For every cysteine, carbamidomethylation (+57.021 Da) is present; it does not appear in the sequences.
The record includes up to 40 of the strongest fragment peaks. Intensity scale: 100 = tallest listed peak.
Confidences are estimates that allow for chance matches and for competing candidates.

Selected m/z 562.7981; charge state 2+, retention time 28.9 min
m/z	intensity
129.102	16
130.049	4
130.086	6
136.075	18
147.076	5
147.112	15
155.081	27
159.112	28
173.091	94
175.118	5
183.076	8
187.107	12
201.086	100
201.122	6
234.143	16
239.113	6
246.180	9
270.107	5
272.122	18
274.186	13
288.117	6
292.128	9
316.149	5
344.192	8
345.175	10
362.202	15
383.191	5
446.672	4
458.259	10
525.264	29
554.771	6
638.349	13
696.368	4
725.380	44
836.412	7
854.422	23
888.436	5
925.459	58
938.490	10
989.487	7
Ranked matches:
- SVELTHPDVK | 90%
Mods: none
Elemental formula: C49H81N13O17
Error: -5.1 ppm
Matched intensity: 17%
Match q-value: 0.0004
Source protein: Titin (Ttn, A2ASS6)
Measured neutral mass: 1123.582 Da
Residues the ladder does not order: S1-V2, T5-H6, P7-D8
Peak identities: y1-H2O 129.10, y1-NH3 130.09, y1 147.11, a2 159.11, b2 187.11, y2 246.18, b3 316.15, y4 458.26, y6 696.37, y8 938.49

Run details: Material from Mus musculus was analysed. Sample details: strain: C57BL/6J; material: quadriceps muscle; extract: multiplexed kinase inhibitor bead enrichment. The digestion used trypsin. Instrument: Q Exactive HF; fragmentation: HCD.